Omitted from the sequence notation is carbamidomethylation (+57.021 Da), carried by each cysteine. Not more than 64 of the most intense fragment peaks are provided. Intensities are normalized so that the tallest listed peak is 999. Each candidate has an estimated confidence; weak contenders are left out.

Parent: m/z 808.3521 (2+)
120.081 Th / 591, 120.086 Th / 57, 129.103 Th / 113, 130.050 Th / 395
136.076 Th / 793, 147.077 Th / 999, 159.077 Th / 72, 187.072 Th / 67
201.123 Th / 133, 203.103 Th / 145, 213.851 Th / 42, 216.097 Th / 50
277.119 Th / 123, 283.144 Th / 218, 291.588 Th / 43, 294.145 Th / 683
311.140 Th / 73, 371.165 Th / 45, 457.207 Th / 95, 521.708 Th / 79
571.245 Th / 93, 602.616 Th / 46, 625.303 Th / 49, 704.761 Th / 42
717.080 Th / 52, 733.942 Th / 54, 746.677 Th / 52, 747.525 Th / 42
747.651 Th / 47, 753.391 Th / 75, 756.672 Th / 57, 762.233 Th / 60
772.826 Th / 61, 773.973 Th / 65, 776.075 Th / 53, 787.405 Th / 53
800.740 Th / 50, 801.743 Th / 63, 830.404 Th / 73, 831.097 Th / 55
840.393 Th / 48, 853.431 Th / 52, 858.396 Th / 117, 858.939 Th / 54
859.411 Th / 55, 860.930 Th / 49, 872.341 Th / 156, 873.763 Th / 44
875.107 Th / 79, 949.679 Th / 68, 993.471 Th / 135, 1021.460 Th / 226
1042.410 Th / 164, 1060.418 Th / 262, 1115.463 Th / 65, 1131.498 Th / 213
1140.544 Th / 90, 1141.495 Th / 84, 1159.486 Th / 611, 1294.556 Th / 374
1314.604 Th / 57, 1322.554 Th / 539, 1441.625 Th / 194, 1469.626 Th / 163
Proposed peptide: DADPDRSDSTVYFQ
Probability correct: 90%
Modifications: none
Molecular formula: C68H98N18O28
Theoretical neutral mass: 1614.6798 Da
From protein: Protein purity of essence (LOC113494523, A0A7E5VK81)
Protein positions: 533-546
Taxon: Trichoplusia ni
Fragment assignments:
120.081 Th / 591 "Imm-F", 120.086 Th / 57 "unassigned", 129.103 Th / 113 "unassigned", 130.050 Th / 395 "y1-NH3"
136.076 Th / 793 "Imm-Y", 147.077 Th / 999 "y1", 159.077 Th / 72 "a2", 187.072 Th / 67 "b2"
201.123 Th / 133 "internal TV", 203.103 Th / 145 "unassigned", 213.851 Th / 42 "unassigned", 216.097 Th / 50 "unassigned"
277.119 Th / 123 "y2-NH3", 283.144 Th / 218 "internal YF-CO", 291.588 Th / 43 "unassigned", 294.145 Th / 683 "y2"
311.140 Th / 73 "internal YF", 371.165 Th / 45 "unassigned", 457.207 Th / 95 "y3", 521.708 Th / 79 "b10-H2O(2+)"
571.245 Th / 93 "b11-H2O(2+)", 602.616 Th / 46 "unassigned", 625.303 Th / 49 "unassigned", 704.761 Th / 42 "unassigned"
717.080 Th / 52 "unassigned", 733.942 Th / 54 "unassigned", 746.677 Th / 52 "unassigned", 747.525 Th / 42 "unassigned"
747.651 Th / 47 "unassigned", 753.391 Th / 75 "unassigned", 756.672 Th / 57 "unassigned", 762.233 Th / 60 "unassigned"
772.826 Th / 61 "unassigned", 773.973 Th / 65 "unassigned", 776.075 Th / 53 "unassigned", 787.405 Th / 53 "unassigned"
800.740 Th / 50 "unassigned", 801.743 Th / 63 "unassigned", 830.404 Th / 73 "unassigned", 831.097 Th / 55 "unassigned"
840.393 Th / 48 "unassigned", 853.431 Th / 52 "unassigned", 858.396 Th / 117 "unassigned", 858.939 Th / 54 "unassigned"
859.411 Th / 55 "unassigned", 860.930 Th / 49 "unassigned", 872.341 Th / 156 "b8", 873.763 Th / 44 "unassigned"
875.107 Th / 79 "unassigned", 949.679 Th / 68 "unassigned", 993.471 Th / 135 "unassigned", 1021.460 Th / 226 "unassigned"
1042.410 Th / 164 "b10-H2O", 1060.418 Th / 262 "b10", 1115.463 Th / 65 "unassigned", 1131.498 Th / 213 "a11"
1140.544 Th / 90 "unassigned", 1141.495 Th / 84 "unassigned", 1159.486 Th / 611 "b11", 1294.556 Th / 374 "a12"
1314.604 Th / 57 "y11", 1322.554 Th / 539 "b12", 1441.625 Th / 194 "a13", 1469.626 Th / 163 "b13"

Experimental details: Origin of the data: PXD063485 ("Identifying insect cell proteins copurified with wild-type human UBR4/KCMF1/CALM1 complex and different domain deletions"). The sample material stems from Trichoplusia ni. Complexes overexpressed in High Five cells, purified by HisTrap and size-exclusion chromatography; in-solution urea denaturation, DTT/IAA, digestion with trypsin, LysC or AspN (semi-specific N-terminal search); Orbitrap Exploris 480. Conditions of this sample: strain: High Five cells; material: purified recombinant human UBR4/KCMF1/CALM1 complex with copurified insect proteins; extract: HisTrap affinity and size-exclusion purification. Proteins were digested with Asp-N. Setup: Orbitrap Exploris 480, HCD.